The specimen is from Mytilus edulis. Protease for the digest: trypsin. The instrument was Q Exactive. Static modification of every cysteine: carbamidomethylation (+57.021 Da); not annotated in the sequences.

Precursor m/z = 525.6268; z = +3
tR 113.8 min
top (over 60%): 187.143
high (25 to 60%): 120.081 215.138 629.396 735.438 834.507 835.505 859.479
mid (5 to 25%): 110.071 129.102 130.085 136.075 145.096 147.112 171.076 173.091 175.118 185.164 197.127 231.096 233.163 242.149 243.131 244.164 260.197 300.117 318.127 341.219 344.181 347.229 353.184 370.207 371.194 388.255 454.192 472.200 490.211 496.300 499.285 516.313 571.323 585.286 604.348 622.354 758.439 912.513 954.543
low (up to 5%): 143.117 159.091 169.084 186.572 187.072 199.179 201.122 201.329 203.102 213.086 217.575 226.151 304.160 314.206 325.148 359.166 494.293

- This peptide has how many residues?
  14 residues.

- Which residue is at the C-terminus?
  Lysine, i.e. K.

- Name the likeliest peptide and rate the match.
  - TASTEILTELQQLK (firm)

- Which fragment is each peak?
  y1 at 147.112, y2 at 260.197, y3 at 388.255, y4 at 516.313, y5 at 629.396, y6 at 758.439, y7 at 859.479, b2 at 173.091, b5 at 490.211, y1-H2O at 129.102, y1-NH3 at 130.085, y4-NH3 at 499.285, b5-H2O at 472.200, b6-H2O at 585.286, a2 at 145.096, int STE-H2O at 300.117, int STE at 318.127, int TEI at 344.181, int ELQ-H2O at 353.184, int LQQ at 370.207, int ELQ at 371.194
Probable co-eluting peptide: TLVIQFTVK (2+), giving b2 at 215.138, b3 at 314.206, y3 at 347.229, y4 at 494.293, y5 at 622.354, y6 at 735.438, y7 at 834.507